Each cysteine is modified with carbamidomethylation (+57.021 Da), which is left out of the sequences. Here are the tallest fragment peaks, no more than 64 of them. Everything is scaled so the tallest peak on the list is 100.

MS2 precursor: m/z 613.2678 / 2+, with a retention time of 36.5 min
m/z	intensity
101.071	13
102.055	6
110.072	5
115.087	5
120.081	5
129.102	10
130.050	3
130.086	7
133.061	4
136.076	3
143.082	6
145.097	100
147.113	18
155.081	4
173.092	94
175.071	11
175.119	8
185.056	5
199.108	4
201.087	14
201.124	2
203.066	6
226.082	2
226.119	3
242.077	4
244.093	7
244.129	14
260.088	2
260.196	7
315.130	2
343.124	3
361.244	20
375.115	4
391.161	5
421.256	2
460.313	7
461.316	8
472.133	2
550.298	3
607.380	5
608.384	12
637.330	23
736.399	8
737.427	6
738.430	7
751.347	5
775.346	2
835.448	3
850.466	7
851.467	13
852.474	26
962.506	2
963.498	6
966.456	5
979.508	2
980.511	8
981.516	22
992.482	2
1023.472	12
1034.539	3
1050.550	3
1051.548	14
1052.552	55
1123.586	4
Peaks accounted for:
- E immonium, 102.055
- F immonium, 120.081
- a2, 175.071
- y1, 175.119
- b2-H2O, 185.056
- b2, 203.066
- b3-H2O, 242.077
- b3, 260.088
- b4, 375.115
- y3, 421.256
- b5-H2O, 472.133
- y4, 550.298
- y5, 637.330
- y6, 736.399
- y8, 966.456
- y9, 1023.472
Putative IDs:
1. DSGDDVSEFVR (prob. 90%)
Modifications: none
Formula: C50H76N14O22
Theoretical neutral mass: 1224.5259 Da
Precursor mass error: -3.9 ppm
Bond coverage: 8 of 10
Precursor neutral mass: 1224.521 Da
Further peaks fit a co-eluting peptide: TAAENEFVTLK, charge 2, m/z 611.82; its peaks: y1 147.113, b2 173.092, b3 244.129, y2 260.196, y3 361.244, y4 460.313, y5 607.380, y7 850.466, y8 979.508, y9 1050.550

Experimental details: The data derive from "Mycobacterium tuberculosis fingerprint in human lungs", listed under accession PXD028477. Species listed for the study: Homo sapiens and Mycobacterium tuberculosis H37Rv. The sample: material: exhaled breath condensate; extract: total protein, trypsin digest. The proteins underwent trypsin digestion. MS used: Q Exactive HF-X.